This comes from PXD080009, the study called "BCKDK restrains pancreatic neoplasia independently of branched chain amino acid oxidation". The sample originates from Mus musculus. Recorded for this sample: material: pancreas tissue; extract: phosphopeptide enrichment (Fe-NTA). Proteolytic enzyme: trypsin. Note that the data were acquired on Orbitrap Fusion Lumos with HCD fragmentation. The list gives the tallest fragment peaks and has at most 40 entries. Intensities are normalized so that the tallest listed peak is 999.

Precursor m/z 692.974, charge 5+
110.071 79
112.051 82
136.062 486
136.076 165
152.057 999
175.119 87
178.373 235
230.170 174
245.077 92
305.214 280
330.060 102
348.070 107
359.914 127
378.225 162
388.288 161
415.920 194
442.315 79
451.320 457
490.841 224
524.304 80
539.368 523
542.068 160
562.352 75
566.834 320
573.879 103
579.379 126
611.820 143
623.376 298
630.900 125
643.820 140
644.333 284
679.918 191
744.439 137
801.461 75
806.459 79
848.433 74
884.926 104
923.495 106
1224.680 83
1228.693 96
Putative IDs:
1. (+304.21)-HK(+304.21)EELLENEDEQNS(+79.97)PPK(+304.21)K(+304.21) 99%
Modifications: a TMTpro tag on the N-terminus, a TMTpro tag on K2, phosphorylation on S14, a TMTpro tag on K17 and a TMTpro tag on K18
Calculated mass: 3459.8393 Da
Bond coverage: 10 of 17
Stretches of unproven order: H1-E4, E9-D10, E11-S14
Peaks accounted for:
imm H	110.071
internal-ED	245.077
cleaved tag	305.214
y4^3+	359.914
b4^3+	378.225
b5^3+	415.920
y2^2+	442.315
y1	451.320
y3^2+	490.841
y4^2+	539.368
internal-K(+304.21)E	562.352
b4^2+	566.834
y5-H3PO4^2+	573.879
b5^2+	623.376
y6-H3PO4^2+	630.900
b6^2+	679.918
b7^2+	744.439
b8^2+	801.461
b10^2+	923.495